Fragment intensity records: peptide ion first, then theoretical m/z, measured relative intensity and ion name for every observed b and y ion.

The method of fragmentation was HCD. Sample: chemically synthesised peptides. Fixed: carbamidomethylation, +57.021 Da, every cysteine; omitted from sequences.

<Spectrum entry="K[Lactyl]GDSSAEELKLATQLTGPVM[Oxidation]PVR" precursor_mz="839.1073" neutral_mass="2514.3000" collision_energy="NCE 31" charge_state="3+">
<mz>175.119 258.145 357.702 371.240 386.213 436.737 518.276 547.236 557.308 559.272 607.832 615.814 651.333 701.857 714.397 763.940 771.418 822.428 872.466 901.463 949.524 985.550 999.523 1113.609 1117.537 1121.567 1214.656 1285.693 1301.658 1402.706</mz>
<intensity>29.9 11.9 1.0 10.2 3.1 1.0 8.4 0.5 7.0 6.8 1.4 6.8 4.3 100.0 12.8 0.9 17.1 1.1 12.4 0.4 35.2 8.2 1.0 1.9 6.2 6.0 1.3 1.0 0.9 14.1</intensity>
<label>"y1" "b2" "y6++" "y3" "y7++" "y8++" "y4" "b5" "y10++" "b10++" "y11++" "b11++" "b12++" "b13++" "y6" "y14++" "y7" "b15++" "y8" "b17++" "y17++" "y9" "b19++" "y10" "b10" "b21++" "y11" "y12" "b12" "b13"</label>
</Spectrum>

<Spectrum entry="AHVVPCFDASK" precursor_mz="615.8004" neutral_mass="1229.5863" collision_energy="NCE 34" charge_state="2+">
<mz>147.113 209.103 234.145 305.182 308.172 332.665 407.240 412.684 420.209 504.293 567.277 580.282 664.324 727.308 824.361 923.429 926.419 997.456 1022.498 1084.488</mz>
<intensity>7.5 100.0 6.7 7.3 76.9 0.3 13.8 0.4 6.7 0.3 8.8 5.8 1.4 7.1 94.0 35.8 1.4 0.8 23.1 0.4</intensity>
<label>"y1" "b2" "y2" "y3" "b3" "b6++" "b4" "y7++" "y4" "b5" "y5" "y10++" "b6" "y6" "y7" "y8" "b8" "b9" "y9" "b10"</label>
</Spectrum>

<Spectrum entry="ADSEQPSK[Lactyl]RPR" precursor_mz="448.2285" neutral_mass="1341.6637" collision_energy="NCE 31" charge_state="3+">
<mz>136.589 175.119 187.071 214.640 272.172 274.103 314.698 358.214 403.146 406.741 428.273 458.206 470.770 531.205 535.291 536.257 578.807 628.389 636.321 715.421 812.474 940.532</mz>
<intensity>0.1 3.3 24.6 0.1 5.1 3.1 0.8 2.5 0.5 39.9 0.8 0.3 29.9 0.1 16.9 0.2 100.0 0.1 42.1 0.6 3.2 0.1</intensity>
<label>"y2++" "y1" "b2" "y3++" "y2" "b3" "y4++" "y5++" "b4" "y6++" "y3" "b8++" "y7++" "b5" "y8++" "b9++" "y9++" "y4" "y10++" "y5" "y6" "y7"</label>
</Spectrum>